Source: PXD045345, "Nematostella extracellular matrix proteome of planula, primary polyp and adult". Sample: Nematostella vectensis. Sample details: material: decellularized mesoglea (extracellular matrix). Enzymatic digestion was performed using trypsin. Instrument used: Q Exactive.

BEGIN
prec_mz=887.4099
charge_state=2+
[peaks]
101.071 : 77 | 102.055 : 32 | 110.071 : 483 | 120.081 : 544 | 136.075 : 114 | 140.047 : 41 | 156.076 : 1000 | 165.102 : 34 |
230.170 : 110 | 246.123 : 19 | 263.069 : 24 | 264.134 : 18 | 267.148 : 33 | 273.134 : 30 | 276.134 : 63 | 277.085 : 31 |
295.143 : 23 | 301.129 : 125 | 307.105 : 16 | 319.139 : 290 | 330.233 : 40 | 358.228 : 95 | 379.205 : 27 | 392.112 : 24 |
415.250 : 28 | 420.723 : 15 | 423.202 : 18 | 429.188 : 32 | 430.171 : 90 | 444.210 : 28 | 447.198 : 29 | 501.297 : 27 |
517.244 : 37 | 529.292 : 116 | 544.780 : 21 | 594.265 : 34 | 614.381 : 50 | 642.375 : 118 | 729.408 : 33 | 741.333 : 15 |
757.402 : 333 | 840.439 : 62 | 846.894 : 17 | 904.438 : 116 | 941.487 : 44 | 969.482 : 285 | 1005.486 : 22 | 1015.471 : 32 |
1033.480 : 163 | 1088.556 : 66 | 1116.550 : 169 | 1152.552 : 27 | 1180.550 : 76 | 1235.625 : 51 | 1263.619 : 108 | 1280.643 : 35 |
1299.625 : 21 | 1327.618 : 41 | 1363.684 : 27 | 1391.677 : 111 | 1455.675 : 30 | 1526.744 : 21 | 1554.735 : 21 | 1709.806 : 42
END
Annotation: 101.071: immonium Q, 102.055: immonium E, 110.071: immonium H, 120.081: immonium F, 136.075: immonium Y, 156.076: y1, 230.170: whole tag, 263.069: internal DM[Oxidation], 267.148: internal FF-CO, 276.134: internal FQ, 277.085: internal M[Oxidation]E, 295.143: internal FF, 301.129: y2-H2O, 319.139: y2, 330.233: a1, 358.228: b1, 392.112: internal DM[Oxidation]E, 415.250: b2, 423.202: internal FFQ, 429.188: y3-H2O, 430.171: y3-NH3, 447.198: y3, 501.297: a3, 529.292: b3, 594.265: y4, 614.381: a4, 642.375: b4, 729.408: a5, 741.333: y5, 757.402: b5, 840.439: b6-CH4SO, 904.438: b6, 969.482: b7-CH4SO, 1005.486: a7, 1015.471: b7-H2O, 1033.480: b7, 1116.550: b8-CH4SO, 1152.552: a8, 1180.550: b8, 1263.619: b9-CH4SO, 1299.625: a9, 1327.618: b9, 1391.677: b10-CH4SO, 1455.675: b10, 1554.735: b11-CH4SO
Sequence: [TMT6plex]-QGNLDM[Oxidation]EFFQYH (confidence 99%)
Elemental formula: C77[13C]4H113N18[15N]O24S
Error: +1.2 ppm
Share of listed intensity explained: 90%
Bonds covered: 11 of 11
Protein: Uncharacterized protein (NEMVEDRAFT_v1g243450, A7S7W7)
Protein positions: 418-429
Species: Nematostella vectensis
Measured neutral mass: 1772.805 Da
Cleavage: one end was not made by the enzyme
Order not fixed by the main ion series: none